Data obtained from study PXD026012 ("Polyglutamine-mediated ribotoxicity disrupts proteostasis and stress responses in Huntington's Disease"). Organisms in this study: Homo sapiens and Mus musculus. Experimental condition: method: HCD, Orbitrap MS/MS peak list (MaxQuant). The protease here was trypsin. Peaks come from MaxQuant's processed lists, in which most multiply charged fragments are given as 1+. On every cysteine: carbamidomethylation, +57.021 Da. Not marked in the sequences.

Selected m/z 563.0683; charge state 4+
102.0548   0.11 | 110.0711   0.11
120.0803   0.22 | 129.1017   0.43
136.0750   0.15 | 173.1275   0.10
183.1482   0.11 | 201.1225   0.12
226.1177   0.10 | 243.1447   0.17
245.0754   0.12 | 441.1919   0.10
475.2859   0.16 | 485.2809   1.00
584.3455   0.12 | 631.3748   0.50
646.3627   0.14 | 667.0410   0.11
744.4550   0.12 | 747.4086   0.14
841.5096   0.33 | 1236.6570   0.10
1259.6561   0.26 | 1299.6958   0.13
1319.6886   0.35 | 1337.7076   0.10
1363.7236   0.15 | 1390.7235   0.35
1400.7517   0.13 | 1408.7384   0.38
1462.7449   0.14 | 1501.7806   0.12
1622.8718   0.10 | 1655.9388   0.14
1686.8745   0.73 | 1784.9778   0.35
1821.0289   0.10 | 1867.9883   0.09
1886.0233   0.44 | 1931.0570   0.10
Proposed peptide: TVNHEKLSVDLTAPLGVLQSK [90%]
Mods: none
Error: +0.6 ppm
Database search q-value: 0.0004
Order not fixed by the main ion series: T1-V2, N3-L11, G16-V17, L18-K21
Peak labels:
- 475.2859: y4
- 631.3748: y6
- 744.4550: y7
- 841.5096: y8
- 201.1225: b2
- 1236.6570: b11
- 1337.7076: b12
- 1408.7384: b13
- 129.1017: y1-H2O
- 1319.6886: b12-H2O
- 1390.7235: b13-H2O
- 173.1275: a2
- 102.0548: imm(E)
- 110.0711: imm(H)